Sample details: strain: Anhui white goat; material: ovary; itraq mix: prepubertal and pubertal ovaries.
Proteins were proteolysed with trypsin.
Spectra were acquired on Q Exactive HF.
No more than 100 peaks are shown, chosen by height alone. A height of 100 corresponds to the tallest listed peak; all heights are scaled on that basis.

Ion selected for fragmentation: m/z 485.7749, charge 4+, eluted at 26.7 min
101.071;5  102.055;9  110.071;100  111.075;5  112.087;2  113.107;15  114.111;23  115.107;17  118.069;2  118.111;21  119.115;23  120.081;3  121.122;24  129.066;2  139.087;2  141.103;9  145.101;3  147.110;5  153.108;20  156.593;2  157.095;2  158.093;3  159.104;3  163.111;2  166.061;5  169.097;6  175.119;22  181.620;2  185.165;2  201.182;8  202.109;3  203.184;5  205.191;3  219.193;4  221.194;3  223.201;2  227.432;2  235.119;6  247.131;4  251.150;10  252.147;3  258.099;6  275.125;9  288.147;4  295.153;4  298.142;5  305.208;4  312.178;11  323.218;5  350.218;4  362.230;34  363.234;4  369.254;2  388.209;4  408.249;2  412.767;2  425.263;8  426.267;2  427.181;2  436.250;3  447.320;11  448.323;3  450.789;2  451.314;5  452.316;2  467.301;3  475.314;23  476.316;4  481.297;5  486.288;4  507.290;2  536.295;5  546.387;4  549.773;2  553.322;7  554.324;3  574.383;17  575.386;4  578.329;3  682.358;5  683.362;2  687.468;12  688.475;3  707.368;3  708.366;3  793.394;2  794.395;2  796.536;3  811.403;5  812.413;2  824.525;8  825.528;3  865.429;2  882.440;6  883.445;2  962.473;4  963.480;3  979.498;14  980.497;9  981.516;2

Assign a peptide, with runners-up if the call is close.
[+304.2054]-GLVIHHPAEEQLHR
Posterior probability: 0.99

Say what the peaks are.
175.119 y1, 312.178 y2, 156.593 y2^2, 425.263 y3, 553.322 y4, 682.358 y5, 811.403 y6, 882.440 y7, 979.498 y8, 362.230 b1, 475.314 b2, 574.383 b3, 687.468 b4, 824.525 b5, 412.767 b5^2, 481.297 b6^2, 158.093 y1-NH3, 295.153 y2-NH3, 536.295 y4-NH3, 793.394 y6-H2O, 865.429 y7-NH3, 962.473 y8-NH3, 549.773 y9-H2O^2, 447.320 a2, 546.387 a3, 796.536 a5, 141.103 int PA-CO, 169.097 int PA, 235.119 int HP, 247.131 int HH-CO, 251.150 int IH, 275.125 int HH, 350.218 int VIH, 388.209 int IHH, 427.181 int PAEE, 101.071 imm(Q), 102.055 imm(E), 110.071 imm(H), 112.087 imm(R-NH3), 113.107 reporter ion, 114.111 reporter ion, 115.107 reporter ion, 118.111 reporter ion, 119.115 reporter ion, 121.122 reporter ion, 111.075 imm(H) iso1, 363.234 b1 iso1, 426.267 y3 iso1, 448.323 a2 iso1, 476.316 b2 iso1, 554.324 y4 iso1, 575.386 b3 iso1, 683.362 y5 iso1, 688.475 b4 iso1, 794.395 y6-H2O iso1, 812.413 y6 iso1, 825.528 b5 iso1, 883.445 y7 iso1, 963.480 y8-NH3 iso1, 980.497 y8 iso1